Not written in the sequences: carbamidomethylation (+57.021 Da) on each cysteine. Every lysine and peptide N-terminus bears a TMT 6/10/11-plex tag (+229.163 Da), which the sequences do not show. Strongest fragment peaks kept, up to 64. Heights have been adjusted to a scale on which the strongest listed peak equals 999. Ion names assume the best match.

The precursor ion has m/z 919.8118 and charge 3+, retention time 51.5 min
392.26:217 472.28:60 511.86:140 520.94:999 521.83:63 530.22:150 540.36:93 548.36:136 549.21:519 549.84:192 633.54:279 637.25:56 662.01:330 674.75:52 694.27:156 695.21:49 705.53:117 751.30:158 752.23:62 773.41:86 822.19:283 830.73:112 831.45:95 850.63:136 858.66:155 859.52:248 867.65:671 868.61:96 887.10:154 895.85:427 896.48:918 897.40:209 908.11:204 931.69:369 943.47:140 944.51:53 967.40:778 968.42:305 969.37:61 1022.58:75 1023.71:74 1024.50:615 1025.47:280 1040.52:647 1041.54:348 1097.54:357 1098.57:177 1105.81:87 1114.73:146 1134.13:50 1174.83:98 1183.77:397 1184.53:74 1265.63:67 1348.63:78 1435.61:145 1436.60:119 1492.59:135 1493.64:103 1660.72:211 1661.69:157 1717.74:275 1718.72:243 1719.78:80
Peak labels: 773.41 = y5, 943.47 = y7, 472.28 = y7++, 1040.52 = y8, 520.94 = y8++, 1097.54 = y9, 549.21 = y9++, 1265.63 = y11, 633.54 = y11++, 662.01 = y12++, 705.53 = y13++, 867.65 = y17++, 895.85 = y18++, 931.69 = y19++, 1114.73 = y23++, 530.22 = b4, 967.40 = b9, 1024.50 = b10, 1348.63 = b14, 674.75 = b14++, 1435.61 = b15, 1492.59 = b16, 1660.72 = b18, 830.73 = b18++, 1717.74 = b19, 859.52 = b19++, 908.11 = b20++, 1022.58 = y8-H2O, 887.10 = y18-H2O++, 1134.13 = y24-H2O++, 637.25 = b13-H2O++, 850.63 = b19-H2O++, 944.51 = y7 13C, 968.42 = b9 13C, 1025.47 = b10 13C, 1041.54 = y8 13C, 1098.57 = y9 13C, 1436.60 = b15 13C, 1493.64 = b16 13C, 1661.69 = b18 13C, 1718.72 = b19 13C
ID: GEGGPP[Oxidation]GVAGPP[Oxidation]GGSGPAGPP[Oxidation]GP[Oxidation]QGVK
Confidence: very low
Not ruled out: n/a
Precursor neutral mass: 2756.414 Da

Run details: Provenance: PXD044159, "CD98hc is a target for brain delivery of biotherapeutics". Sample species: Homo sapiens. Protease: trypsin. Run on Orbitrap Fusion, fragmented with CID. Fragment tolerance: 0.5 m/z.